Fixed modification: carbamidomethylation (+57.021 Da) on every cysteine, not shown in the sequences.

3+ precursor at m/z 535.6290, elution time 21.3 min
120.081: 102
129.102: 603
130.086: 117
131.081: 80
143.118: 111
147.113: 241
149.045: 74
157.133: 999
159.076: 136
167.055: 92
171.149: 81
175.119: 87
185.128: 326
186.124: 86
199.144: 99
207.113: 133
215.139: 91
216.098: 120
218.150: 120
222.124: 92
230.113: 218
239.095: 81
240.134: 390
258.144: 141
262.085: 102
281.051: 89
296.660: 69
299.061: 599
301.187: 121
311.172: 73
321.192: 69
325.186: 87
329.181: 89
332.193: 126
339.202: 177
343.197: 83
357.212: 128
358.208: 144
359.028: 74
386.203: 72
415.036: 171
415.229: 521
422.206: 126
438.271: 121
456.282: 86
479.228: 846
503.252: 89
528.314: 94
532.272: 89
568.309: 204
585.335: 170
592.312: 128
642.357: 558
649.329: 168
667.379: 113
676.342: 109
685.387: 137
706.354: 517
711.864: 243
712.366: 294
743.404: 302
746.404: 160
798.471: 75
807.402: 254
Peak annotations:
| m/z | ion |
|---|---|
| 147.113 | y1 +K |
| 218.150 | y2 +A |
| 422.206 | y4 +GM(ox) |
| 479.228 | y5 +G |
| 592.312 | y6 +L |
| 296.660 | y6^2+ |
| 649.329 | y7 +G |
| 706.354 | y8 +G |
| 807.402 | y9 +T |
| 258.144 | b2 +EK |
| 357.212 | b3 +V |
| 456.282 | b4 +V |
| 685.387 | b6 +TQ |
| 343.197 | b6^2+ |
| 798.471 | b7 +L |
| 129.102 | y1-18 |
| 130.086 | y1-17 |
| 301.187 | y3-64 |
| 358.208 | y4-64 |
| 415.229 | y5-64 |
| 528.314 | y6-64 |
| 585.335 | y7-64 |
| 642.357 | y8-64 |
| 743.404 | y9-64 |
| 240.134 | b2-18 |
| 339.202 | b3-18 |
| 438.271 | b4-18 |
| 667.379 | b6-18 |
| 216.098 | int TGG |
| 262.085 | int GGM(ox) |
| 311.172 | int VTQ-18 |
| 329.181 | int VTQ |
First choice: EKVVTQLTGGLGGM(ox)AK [confident, 99%]
Modified residues: oxidation on M14
Molecular formula: C68H121N19O23S
Bond coverage: 12 of 15
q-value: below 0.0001
Species: Aliivibrio salmonicida

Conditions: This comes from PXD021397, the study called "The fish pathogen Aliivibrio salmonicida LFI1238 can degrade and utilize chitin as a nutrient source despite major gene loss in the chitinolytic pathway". Species: Aliivibrio salmonicida LFI1238. The sample: strain: LFI1238; medium: minimal medium with 1% beta-chitin as sole carbon source; time: mid-exponential phase. Digested with trypsin. Setup: Q Exactive, HCD.